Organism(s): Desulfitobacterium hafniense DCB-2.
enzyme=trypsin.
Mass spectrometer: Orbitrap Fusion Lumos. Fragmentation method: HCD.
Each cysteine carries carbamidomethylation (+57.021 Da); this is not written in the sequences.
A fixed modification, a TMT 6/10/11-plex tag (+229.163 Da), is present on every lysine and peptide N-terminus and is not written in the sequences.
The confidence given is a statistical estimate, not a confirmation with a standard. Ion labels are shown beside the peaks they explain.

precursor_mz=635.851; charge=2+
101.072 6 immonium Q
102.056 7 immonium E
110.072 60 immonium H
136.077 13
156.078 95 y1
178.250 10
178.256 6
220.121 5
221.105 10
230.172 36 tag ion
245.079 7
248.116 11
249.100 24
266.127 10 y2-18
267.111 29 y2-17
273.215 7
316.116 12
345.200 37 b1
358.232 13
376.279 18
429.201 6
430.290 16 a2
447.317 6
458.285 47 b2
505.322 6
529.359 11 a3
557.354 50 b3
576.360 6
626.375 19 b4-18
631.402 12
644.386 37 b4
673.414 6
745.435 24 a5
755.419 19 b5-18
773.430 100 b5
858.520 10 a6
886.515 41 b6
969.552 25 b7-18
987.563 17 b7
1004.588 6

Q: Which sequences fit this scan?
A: DLVSELTQH (confident)

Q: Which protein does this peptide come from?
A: Radical SAM domain protein (Dhaf_2925, B8FYM5), residues 123 to 131.

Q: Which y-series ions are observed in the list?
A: y1.